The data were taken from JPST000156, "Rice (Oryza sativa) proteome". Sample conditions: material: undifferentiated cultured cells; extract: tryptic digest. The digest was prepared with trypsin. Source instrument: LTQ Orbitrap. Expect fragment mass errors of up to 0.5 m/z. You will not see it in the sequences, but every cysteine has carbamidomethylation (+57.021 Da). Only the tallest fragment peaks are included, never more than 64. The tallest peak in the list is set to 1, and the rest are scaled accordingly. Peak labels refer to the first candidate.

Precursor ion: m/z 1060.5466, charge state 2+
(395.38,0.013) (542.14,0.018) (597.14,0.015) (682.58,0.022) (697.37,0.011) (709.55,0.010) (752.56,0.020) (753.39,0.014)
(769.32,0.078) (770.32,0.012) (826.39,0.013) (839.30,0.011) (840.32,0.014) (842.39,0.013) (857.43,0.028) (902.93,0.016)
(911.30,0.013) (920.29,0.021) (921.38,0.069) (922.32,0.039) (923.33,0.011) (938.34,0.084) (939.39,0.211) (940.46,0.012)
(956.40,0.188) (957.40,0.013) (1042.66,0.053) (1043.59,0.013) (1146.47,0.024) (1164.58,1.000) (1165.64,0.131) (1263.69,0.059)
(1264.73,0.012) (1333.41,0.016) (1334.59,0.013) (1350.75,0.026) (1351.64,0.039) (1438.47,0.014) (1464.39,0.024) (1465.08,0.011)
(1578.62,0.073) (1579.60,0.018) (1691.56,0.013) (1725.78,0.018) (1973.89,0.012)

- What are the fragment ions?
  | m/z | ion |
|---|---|
| 1164.58 | y11 |
| 939.39 | y9 or b9-NH3 |
| 956.40 | b9 |
| 1165.64 | y11 iso1 |
| 938.34 | b9-H2O |
| 769.32 | y7 |
| 1578.62 | y15 |
| 921.38 | y9-H2O |
| 1263.69 | y12 |
| 922.32 | y9-H2O iso1 |
| 1351.64 | b13 |
| 857.43 | b8 |
| 1350.75 | y13 |
| 1146.47 | y11-H2O |
| 682.58 | y6 |
| 1579.60 | y15 iso1 |
| 1725.78 | b17 |
| 957.40 | b9 iso1 |
| 1264.73 | y12 iso1 |

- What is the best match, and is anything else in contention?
  1. EAVEINNSVPQGLSSSIFTK | very high, 99%

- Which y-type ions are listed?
  y6, y7, y11, y12, y13 and y15.

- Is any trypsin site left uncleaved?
  Zero missed sites.

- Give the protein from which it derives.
  aldehyde dehydrogenase (NAD(+)) (OJ1344_B01.27-1, A0A0P0XM96), residues 413 to 432; number of other genes with the same peptide: 1.